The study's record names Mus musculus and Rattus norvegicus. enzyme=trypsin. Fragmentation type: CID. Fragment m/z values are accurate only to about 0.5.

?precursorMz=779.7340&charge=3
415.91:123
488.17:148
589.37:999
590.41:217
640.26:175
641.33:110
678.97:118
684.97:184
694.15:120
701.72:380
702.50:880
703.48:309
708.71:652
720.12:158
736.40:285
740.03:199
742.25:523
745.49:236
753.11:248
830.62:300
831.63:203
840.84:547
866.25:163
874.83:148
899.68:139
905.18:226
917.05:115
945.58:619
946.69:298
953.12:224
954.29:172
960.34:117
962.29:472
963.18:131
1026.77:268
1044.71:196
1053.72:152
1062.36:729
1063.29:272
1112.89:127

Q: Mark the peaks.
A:
y5	589.37
y6 +L	702.50
y7 +K	830.62
y7 2+	415.91
y8 +D	945.58
y9 +V	1044.71
y12 2+ +C(cam)SF	720.12
y14 2+ +KL	840.84
y15 2+ +E	905.18
y16 2+ +N	962.29
y17 2+ +E	1026.77
y17 3+	684.97
y18 2+ +A	1062.36
y18 3+	708.71
y19 2+ +T	1112.89
y19 3+	742.25
b8	899.68
b13-H2O 2+	745.49
b15-H2O 2+	866.25
y5 13C	590.41
y6 13C	703.48
y7 13C	831.63
y8 13C	946.69

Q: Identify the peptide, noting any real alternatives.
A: LTAENEKLC(cam)SFVDKLTAQNR
Probability: 99%

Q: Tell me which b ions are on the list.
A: b8.